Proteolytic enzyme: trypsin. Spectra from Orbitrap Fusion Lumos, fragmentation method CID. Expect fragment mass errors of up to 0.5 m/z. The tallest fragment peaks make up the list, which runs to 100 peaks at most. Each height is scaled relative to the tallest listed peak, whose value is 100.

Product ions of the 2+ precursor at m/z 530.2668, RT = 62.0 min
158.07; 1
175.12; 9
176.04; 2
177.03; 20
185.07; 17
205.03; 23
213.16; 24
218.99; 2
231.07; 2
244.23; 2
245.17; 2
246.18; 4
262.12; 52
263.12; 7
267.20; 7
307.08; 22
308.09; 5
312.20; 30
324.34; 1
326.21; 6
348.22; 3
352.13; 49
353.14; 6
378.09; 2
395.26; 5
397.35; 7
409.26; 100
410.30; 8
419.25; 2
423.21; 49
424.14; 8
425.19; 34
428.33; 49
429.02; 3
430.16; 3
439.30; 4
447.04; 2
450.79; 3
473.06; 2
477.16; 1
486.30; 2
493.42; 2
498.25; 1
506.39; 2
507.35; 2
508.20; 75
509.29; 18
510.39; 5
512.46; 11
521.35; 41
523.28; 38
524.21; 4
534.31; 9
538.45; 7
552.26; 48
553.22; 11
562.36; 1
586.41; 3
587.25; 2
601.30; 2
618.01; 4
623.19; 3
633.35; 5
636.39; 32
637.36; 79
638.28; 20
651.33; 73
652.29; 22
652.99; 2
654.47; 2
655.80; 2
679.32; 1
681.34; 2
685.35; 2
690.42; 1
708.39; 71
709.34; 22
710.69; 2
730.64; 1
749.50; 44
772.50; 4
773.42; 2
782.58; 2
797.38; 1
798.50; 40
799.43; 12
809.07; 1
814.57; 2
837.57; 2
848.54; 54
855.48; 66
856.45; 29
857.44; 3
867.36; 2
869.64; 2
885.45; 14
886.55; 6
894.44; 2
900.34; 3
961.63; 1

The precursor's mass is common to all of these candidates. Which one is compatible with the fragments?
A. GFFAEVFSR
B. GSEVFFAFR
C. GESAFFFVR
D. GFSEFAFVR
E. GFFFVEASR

(A)

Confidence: 99%
Annotated peaks: 175.12 [y1] | 262.12 [y2] | 409.26 [y3] | 508.20 [y4] | 637.36 [y5] | 708.39 [y6] | 855.48 [y7] | 428.33 [y7 2+] | 205.03 [b2] | 352.13 [b3] | 423.21 [b4] | 552.26 [b5] | 651.33 [b6] | 798.50 [b7] | 885.45 [b8] | 245.17 [y2-NH3] | 534.31 [b5-H2O] | 633.35 [b6-H2O] | 177.03 [a2] | 395.26 [a4] | 521.35 [p-H2O 2+] | 353.14 [b3 isotope] | 410.30 [y3 isotope] | 424.14 [b4 isotope] | 509.29 [y4 isotope] | 553.22 [b5 isotope] | 638.28 [y5 isotope] | 652.29 [b6 isotope] | 709.34 [y6 isotope] | 799.43 [b7 isotope] | 856.45 [y7 isotope] | 886.55 [b8 isotope]